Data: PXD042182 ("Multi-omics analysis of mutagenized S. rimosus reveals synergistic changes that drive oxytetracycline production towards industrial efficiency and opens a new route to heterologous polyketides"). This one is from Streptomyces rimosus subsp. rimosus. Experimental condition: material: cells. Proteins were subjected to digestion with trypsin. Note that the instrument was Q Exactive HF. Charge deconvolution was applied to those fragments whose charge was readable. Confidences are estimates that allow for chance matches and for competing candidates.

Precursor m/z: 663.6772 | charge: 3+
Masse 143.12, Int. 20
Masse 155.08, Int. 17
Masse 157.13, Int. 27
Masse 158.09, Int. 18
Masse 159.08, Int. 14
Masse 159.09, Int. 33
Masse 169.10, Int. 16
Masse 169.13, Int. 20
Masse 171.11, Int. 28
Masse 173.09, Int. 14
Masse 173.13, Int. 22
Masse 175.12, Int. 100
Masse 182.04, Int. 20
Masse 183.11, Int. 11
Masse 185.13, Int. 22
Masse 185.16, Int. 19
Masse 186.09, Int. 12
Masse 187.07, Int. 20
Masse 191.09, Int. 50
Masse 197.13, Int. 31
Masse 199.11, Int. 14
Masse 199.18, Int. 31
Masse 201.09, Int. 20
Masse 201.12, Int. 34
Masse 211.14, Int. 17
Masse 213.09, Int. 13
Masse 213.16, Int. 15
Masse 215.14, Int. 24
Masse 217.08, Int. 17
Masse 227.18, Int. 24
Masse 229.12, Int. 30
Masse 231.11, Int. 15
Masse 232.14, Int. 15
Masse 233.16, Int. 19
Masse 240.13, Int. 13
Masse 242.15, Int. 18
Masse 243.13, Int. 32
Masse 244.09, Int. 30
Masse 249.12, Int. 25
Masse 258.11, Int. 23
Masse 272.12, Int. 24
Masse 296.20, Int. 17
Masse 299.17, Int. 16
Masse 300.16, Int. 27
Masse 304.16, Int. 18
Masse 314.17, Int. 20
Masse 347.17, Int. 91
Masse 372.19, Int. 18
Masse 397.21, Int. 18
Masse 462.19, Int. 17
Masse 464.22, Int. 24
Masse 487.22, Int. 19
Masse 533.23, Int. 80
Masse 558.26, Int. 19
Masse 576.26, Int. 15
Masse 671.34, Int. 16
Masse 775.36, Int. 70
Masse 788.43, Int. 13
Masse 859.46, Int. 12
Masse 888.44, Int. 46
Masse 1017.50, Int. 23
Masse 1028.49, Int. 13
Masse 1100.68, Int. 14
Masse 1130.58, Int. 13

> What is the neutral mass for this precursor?
1988.010 Da; that is (m/z − 1.00728) times 3.

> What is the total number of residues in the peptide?
18 amino acid residues.

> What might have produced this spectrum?
EFLDALVALELLEADGDR
Reliability: 0.99

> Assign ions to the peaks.
158.09: y1-17
175.12: y1
244.09: int ADG
249.12: a2
258.11: y5-18^2+
300.16: int LDA
314.17: int ALE
347.17: y3
372.19: b3-18
462.19: y4
487.22: b4-18
533.23: y5
558.26: b5-18
576.26: b5
671.34: b6-18
775.36: y7
788.43: b7
859.46: b8
888.44: y8
1017.50: y9
1130.58: y10

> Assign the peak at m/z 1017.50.
The ion at m/z 1017.50 is y9, corresponding to the last 9 residues (ELLEADGDR), charge 1+.

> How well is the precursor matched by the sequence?
The deviation from the calculated m/z of 663.6774 is -0.2 ppm.